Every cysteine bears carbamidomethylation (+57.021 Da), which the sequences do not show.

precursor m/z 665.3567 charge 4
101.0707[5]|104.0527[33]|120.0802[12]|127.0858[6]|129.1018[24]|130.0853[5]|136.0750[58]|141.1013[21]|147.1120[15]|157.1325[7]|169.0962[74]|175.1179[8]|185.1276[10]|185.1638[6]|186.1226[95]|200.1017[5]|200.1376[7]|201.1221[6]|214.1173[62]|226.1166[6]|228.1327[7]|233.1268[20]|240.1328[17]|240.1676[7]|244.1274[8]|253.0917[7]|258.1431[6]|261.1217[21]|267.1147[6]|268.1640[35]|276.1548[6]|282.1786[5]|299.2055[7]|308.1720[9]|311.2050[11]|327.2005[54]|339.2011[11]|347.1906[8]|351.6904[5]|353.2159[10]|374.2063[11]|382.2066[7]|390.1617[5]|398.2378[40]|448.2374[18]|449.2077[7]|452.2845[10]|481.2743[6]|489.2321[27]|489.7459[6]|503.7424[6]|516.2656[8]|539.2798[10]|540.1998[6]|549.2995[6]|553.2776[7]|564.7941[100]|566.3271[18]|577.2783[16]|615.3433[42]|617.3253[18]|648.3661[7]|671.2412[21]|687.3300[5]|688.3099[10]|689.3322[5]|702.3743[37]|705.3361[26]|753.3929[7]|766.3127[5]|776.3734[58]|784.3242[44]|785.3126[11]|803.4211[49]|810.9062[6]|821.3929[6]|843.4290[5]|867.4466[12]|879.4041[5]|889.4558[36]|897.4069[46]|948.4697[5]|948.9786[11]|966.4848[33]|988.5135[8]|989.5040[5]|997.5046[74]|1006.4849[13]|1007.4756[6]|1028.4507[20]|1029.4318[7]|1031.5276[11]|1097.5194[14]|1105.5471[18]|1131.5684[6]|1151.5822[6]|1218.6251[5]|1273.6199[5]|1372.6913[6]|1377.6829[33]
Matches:
1. NVLAPAVPYLDKPEYVIAQETAEK, probability 99%
Modified residues: none
Chemical formula: C122H192N28O38
Calculated monoisotopic mass: 2657.3952 Da
Precursor error: +0.9 ppm
Bond coverage: 19 of 23
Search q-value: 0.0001
Measured neutral mass: 2657.398 Da
Peak identities:
| m/z | ion |
|---|---|
| 101.0707 | immonium Q |
| 129.1018 | y1-H2O |
| 130.0853 | y1-NH3 |
| 136.0750 | immonium Y |
| 147.1120 | y1 |
| 186.1226 | a2 |
| 214.1173 | b2 |
| 240.1328 | int(APA) |
| 258.1431 | y2-H2O |
| 268.1640 | int(PAV) |
| 276.1548 | y2 |
| 282.1786 | int(LAP) |
| 299.2055 | a3 |
| 327.2005 | b3 |
| 339.2011 | int(APAV) |
| 347.1906 | y3 |
| 353.2159 | int(LAPA) |
| 374.2063 | int(PYL) |
| 390.1617 | int(PEY) |
| 398.2378 | b4 |
| 448.2374 | y4 |
| 489.2321 | int(PYLD) |
| 549.2995 | b6-NH3 |
| 566.3271 | b6 |
| 577.2783 | y5 |
| 617.3253 | int(PYLDK) |
| 648.3661 | b7-NH3 |
| 687.3300 | y6-H2O |
| 688.3099 | y6-NH3 |
| 705.3361 | y6 |
| 753.3929 | y13^2+ |
| 776.3734 | y7 |
| 810.9062 | y14^2+ |
| 867.4466 | y15^2+ |
| 889.4558 | y8 |
| 948.9786 | y16^2+ |
| 997.5046 | y17^2+ |
| 1151.5822 | y10 |
| 1377.6829 | y12 |
Likely interfering peptide: DHTADMLLMYTSPELTR, 3+, precursor 665.32. Ions: y1 175.1179, b2 253.0917, b5 540.1998, y5 615.3433, b6 671.2412, y6 702.3743, b7 784.3242, y7 803.4211, b8 897.4069, y8 966.4848, b9 1028.4507, y9 1097.5194

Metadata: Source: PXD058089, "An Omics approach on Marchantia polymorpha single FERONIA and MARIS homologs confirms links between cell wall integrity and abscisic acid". This one is from Marchantia polymorpha. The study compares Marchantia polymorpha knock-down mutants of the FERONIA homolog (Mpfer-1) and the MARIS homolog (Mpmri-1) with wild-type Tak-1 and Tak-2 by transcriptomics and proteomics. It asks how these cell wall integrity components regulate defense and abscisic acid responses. Proteins were digested with trypsin. Instrument and fragmentation method: Q Exactive Plus, HCD.